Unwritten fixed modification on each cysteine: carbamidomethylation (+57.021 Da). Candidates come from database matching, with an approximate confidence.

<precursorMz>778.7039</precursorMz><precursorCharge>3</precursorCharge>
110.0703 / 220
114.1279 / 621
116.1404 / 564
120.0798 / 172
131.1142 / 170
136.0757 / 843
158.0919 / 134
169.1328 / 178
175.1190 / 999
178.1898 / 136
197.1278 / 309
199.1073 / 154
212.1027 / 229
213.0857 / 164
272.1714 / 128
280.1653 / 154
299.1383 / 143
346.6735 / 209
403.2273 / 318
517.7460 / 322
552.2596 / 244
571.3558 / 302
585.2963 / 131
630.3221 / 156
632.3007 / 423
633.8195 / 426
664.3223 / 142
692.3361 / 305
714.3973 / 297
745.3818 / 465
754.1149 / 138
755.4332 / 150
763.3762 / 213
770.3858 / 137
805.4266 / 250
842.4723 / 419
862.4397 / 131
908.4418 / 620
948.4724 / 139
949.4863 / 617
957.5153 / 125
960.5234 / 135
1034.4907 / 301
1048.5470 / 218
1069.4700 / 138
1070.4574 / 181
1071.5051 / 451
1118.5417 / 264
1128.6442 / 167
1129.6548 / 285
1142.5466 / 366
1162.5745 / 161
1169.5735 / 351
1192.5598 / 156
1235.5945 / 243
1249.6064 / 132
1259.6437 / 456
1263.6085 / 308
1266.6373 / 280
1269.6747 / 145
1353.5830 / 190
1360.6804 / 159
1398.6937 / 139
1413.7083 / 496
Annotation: {"y1+ +R": 175.1190, "y3+ +LD": 403.2273, "y5+ +ND": 632.3007, "y6+ +L": 745.3818, "y7+ +Y": 908.4418, "y8+ +Y": 1071.5051, "y9+ +A": 1142.5466, "b2+ +[Dimethyl]-SR": 272.1714, "b5+ +EYQ": 692.3361, "b5++": 346.6735, "b6+ +L": 805.4266, "b8+ +ND": 1034.4907, "b8++": 517.7460, "b10+ +SA": 1192.5598, "b11+ +A": 1263.6085, "y1-NH3+": 158.0919, "b9-H2O++": 552.2596, "a11+": 1235.5945, "imm Y": 136.0757}
ID: [Dimethyl]-SREYQLNDSAAYYLNDLDR
P(correct): 90%
Chemical formula: C101H152N28O36
Intensity explained: 40%
Cleavages seen: 11 of 18
Species: Mus musculus
Precursor neutral mass: 2333.090 Da

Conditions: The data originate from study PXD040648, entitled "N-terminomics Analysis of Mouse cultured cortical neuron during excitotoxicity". The sample under study is from Mus musculus. Digest: trypsin. Recorded with HCD fragmentation (instrument: LTQ Orbitrap).